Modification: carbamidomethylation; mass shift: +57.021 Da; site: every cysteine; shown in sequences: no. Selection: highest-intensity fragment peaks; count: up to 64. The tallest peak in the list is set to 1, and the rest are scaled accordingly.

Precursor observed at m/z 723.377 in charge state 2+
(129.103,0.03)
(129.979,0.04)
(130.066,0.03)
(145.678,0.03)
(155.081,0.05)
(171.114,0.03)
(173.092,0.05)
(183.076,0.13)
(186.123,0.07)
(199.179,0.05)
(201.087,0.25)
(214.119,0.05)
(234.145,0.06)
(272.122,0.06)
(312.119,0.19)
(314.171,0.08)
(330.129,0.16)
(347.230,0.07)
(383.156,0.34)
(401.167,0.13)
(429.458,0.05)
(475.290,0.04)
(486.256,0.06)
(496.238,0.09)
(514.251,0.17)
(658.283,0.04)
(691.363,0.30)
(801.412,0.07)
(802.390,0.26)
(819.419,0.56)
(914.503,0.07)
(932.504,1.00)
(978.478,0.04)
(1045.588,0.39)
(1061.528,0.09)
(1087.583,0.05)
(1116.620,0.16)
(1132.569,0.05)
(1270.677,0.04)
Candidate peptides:
1. EAEALIQSEQLSK, probability 0.99
Modifications: none | Backbone bonds with an ion: 9 of 12 | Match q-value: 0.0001
Peaks accounted for:
(129.103,0.03) (y1-H2O)
(129.979,0.04) (?)
(130.066,0.03) (?)
(145.678,0.03) (?)
(155.081,0.05) (?)
(171.114,0.03) (?)
(173.092,0.05) (a2)
(183.076,0.13) (b2-H2O)
(186.123,0.07) (?)
(199.179,0.05) (?)
(201.087,0.25) (b2)
(214.119,0.05) (?)
(234.145,0.06) (y2)
(272.122,0.06) (internal AEA)
(312.119,0.19) (b3-H2O)
(314.171,0.08) (internal EAL)
(330.129,0.16) (b3)
(347.230,0.07) (y3)
(383.156,0.34) (b4-H2O)
(401.167,0.13) (b4)
(429.458,0.05) (?)
(475.290,0.04) (y4)
(486.256,0.06) (a5)
(496.238,0.09) (b5-H2O)
(514.251,0.17) (b5)
(658.283,0.04) (?)
(691.363,0.30) (y6)
(801.412,0.07) (y7-H2O)
(802.390,0.26) (y7-NH3)
(819.419,0.56) (y7)
(914.503,0.07) (?)
(932.504,1.00) (y8)
(978.478,0.04) (?)
(1045.588,0.39) (y9)
(1061.528,0.09) (?)
(1087.583,0.05) (?)
(1116.620,0.16) (y10)
(1132.569,0.05) (?)
(1270.677,0.04) (?)

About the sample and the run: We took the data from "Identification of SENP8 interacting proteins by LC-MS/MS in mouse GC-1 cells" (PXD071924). Source organism: Mus musculus. Proteins were subjected to digestion with trypsin. Instrument used: Orbitrap Fusion Lumos. Fragments with a clear isotope pattern were recalculated as singly charged ions.